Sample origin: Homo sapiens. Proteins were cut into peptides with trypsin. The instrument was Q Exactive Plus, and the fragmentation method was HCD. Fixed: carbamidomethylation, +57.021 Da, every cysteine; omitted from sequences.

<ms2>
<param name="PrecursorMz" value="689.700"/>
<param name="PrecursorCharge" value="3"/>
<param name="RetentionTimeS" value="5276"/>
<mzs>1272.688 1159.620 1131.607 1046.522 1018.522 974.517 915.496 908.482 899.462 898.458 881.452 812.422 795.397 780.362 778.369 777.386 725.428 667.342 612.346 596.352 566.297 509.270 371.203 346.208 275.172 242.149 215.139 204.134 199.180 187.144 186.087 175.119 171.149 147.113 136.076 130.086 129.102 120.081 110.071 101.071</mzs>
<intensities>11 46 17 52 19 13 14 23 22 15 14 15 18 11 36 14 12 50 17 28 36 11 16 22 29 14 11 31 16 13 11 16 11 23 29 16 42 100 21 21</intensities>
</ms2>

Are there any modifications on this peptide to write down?
None to report.

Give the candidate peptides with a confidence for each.
GQLDRLESFLLQTGYAAGK
Conf.: 0.99

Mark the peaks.
120.081  imm(F)
1046.522  b9
667.342  y7
1159.620  b10
129.102  y1-H2O
778.369  y8-NH3
566.297  y6
204.134  y2
136.076  imm(Y)
275.172  y3
147.113  y1
908.482  y9
346.208  y4
899.462  b8
101.071  imm(Q)
795.397  y8
1131.607  a10
130.086  y1-NH3
812.422  b7
777.386  y8-H2O
242.149  int. QL
881.452  b8-H2O
1272.688  b11
186.087  b2
509.270  y5

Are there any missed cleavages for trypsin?
Missed cleavages: 1; C-terminal to R5.